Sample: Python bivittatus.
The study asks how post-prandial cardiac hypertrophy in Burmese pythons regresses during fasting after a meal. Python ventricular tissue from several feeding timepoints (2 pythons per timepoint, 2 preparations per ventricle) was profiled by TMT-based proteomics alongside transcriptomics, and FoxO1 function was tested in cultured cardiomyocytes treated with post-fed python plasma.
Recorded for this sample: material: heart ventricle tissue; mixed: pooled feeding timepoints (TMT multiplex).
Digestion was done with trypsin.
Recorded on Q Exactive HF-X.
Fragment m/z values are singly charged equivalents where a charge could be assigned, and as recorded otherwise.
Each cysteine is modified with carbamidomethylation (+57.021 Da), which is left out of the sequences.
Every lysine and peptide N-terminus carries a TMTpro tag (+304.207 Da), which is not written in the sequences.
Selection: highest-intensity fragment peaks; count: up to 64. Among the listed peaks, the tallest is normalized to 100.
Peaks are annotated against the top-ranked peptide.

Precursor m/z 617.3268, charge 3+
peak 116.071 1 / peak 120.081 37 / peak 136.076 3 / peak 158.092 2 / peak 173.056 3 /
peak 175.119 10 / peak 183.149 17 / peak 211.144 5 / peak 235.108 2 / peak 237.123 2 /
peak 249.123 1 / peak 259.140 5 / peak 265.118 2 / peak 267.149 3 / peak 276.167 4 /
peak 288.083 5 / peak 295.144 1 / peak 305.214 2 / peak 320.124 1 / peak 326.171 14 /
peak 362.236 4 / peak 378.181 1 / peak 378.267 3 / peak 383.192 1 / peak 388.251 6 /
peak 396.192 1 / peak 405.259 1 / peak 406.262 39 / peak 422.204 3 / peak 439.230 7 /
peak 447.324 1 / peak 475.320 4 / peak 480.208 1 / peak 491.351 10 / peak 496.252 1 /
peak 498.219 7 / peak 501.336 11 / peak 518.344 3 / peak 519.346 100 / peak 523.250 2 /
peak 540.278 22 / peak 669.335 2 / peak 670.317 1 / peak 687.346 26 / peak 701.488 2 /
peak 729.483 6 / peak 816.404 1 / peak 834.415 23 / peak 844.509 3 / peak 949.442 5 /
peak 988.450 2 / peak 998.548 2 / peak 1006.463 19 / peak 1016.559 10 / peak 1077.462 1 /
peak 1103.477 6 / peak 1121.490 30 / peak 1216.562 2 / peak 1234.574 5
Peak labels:
175.12: y1 +R
276.17: y2 +T
439.23: y3 +Y
540.28: y4 +T
687.35: y5 +F
834.42: y6 +F
949.44: y7 +D
1006.46: y8 +G
1121.49: y9 +D
1234.57: y10 +I
406.26: b1 +T
519.35: b2 +I
729.48: b4 +PI
844.51: b5 +D
1016.56: b7 +GD
158.09: y1-NH3
259.14: y2-NH3
422.20: y3-NH3
523.25: y4-NH3
669.34: y5-H2O
670.32: y5-NH3
816.40: y6-H2O
988.45: y8-H2O
1103.48: y9-H2O
1216.56: y10-H2O
501.34: b2-H2O
998.55: b7-H2O
378.27: a1
491.35: a2
701.49: a4
173.06: int(DG)
183.15: int(IP-CO)
211.14: int(IP)
237.12: int(TY-CO)
249.12: int(FT)
265.12: int(TY)
267.15: int(FF-CO)
288.08: int(DGD)
295.14: int(FF)
320.12: int(GDF)
326.17: int(PID)
378.18: int(FFT-H2O)
383.19: int(PIDG)
396.19: int(FFT)
498.22: int(PIDGD)
120.08: imm(F)
136.08: imm(Y)
305.21: whole tag
Best match: TIPIDGDFFTYTR
ID confidence: 99%
Alternatives: nothing close
Elemental formula: C80[13C]7H129N17[15N]2O25
Precursor error: +0.2 ppm
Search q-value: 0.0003
Protein: aldehyde dehydrogenase (NAD(+)) (ALDH2, A0A9F2R1N7)